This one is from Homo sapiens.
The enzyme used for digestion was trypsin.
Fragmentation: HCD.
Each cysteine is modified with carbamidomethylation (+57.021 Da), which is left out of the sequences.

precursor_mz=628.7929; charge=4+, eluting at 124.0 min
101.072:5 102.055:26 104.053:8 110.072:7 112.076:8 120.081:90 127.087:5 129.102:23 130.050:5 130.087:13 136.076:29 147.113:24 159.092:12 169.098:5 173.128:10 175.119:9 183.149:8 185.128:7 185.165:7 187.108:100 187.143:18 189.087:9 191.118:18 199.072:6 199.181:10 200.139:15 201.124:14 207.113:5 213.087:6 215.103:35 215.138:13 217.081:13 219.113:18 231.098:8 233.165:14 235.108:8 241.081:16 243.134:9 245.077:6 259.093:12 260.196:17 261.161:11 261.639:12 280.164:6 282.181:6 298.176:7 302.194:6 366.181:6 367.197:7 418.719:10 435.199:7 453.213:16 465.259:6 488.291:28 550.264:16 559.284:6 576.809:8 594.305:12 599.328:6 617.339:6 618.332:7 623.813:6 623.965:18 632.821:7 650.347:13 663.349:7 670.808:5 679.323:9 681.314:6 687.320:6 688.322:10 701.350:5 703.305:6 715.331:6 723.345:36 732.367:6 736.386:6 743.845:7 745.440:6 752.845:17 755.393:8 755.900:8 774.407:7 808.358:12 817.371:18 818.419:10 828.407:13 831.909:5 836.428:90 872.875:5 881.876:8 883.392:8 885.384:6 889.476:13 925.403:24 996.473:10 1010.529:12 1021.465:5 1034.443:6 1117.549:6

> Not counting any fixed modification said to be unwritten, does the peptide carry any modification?
No.

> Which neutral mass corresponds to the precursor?
That works out to 2511.142 Da: (m/z − 1.00728) × 4.

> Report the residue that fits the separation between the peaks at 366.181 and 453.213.
The interval measures 87.032 and matches serine (S), residue mass 87.032.

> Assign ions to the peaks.
147.11 [y1] | 260.20 [y2] | 488.29 [y4] | 617.34 [y5] | 745.44 [y6] | 1117.55 [y9] | 559.28 [y9²⁺] | 623.81 [y10²⁺] | 688.32 [y11²⁺] | 752.85 [y12²⁺] | 817.37 [y13²⁺] | 881.88 [y14²⁺] | 925.40 [y15²⁺] | 687.32 [y17³⁺] | 219.11 [b2] | 366.18 [b3] | 453.21 [b4] | 550.26 [b5] | 663.35 [b6] | 129.10 [y1-H2O] | 130.09 [y1-NH3] | 599.33 [y5-H2O] | 679.32 [y11-H2O²⁺] | 743.85 [y12-H2O²⁺] | 808.36 [y13-H2O²⁺] | 872.88 [y14-H2O²⁺] | 1021.47 [y17-H2O²⁺] | 435.20 [b4-H2O] | 732.37 [b7-H2O] | 191.12 [a2] | 280.16 [SPL-H2O internal] | 298.18 [SPL internal] | 101.07 [immonium Q] | 102.06 [immonium E] | 104.05 [immonium M] | 120.08 [immonium F]

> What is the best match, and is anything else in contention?
FAFSPLSEEEEEDEQKEPMLK
Estimated probability: 99%
Close rivals: none found

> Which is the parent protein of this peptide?
Transmembrane protein 87A (TMEM87A, Q8NBN3), residues 469 to 489.